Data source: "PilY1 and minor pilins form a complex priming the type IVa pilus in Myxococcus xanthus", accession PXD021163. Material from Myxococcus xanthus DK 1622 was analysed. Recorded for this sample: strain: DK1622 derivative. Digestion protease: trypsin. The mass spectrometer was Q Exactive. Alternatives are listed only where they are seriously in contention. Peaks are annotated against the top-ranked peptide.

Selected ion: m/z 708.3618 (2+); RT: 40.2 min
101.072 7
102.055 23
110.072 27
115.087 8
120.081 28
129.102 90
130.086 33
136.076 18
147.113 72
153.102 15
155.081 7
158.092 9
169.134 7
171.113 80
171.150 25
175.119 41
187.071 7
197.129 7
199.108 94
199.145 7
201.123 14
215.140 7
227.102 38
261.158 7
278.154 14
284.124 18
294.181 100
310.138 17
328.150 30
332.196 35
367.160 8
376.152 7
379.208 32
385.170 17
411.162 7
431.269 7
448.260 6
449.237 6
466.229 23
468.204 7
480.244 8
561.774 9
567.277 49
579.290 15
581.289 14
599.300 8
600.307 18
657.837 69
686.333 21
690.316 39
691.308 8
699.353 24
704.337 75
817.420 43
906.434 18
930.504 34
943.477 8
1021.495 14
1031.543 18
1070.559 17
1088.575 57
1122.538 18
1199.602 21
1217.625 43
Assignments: {"147.113": "y1", "294.181": "y2", "466.229": "y4", "567.277": "y5", "704.337": "y6", "817.420": "y7", "930.504": "y8", "1031.543": "y9", "1088.575": "y10", "1217.625": "y11", "657.837": "y12^2", "199.108": "b2", "328.150": "b3", "385.170": "b4", "599.300": "b6", "1122.538": "b11", "561.774": "b11^2", "129.102": "y1-H2O", "130.086": "y1-NH3", "1070.559": "y10-H2O", "1199.602": "y11-H2O", "600.307": "y11-H2O^2", "310.138": "b3-H2O", "367.160": "b4-H2O", "468.204": "b5-H2O", "581.289": "b6-H2O", "171.113": "a2", "699.353": "precursor-H2O^2", "187.071": "int EG", "197.129": "int TL-H2O", "215.140": "int TL", "227.102": "int PE", "284.124": "int PEG", "411.162": "int HTGD", "102.055": "E immonium", "110.072": "H immonium", "120.081": "F immonium"}
Best candidate: TPEGTLIHTGDFK, very strong
Formula: C63H98N16O21 | Explained intensity: 76% | Backbone bonds with an ion: 11 of 12 | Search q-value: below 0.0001 | Protein's organism: Myxococcus xanthus | Measured neutral mass: 1414.709 Da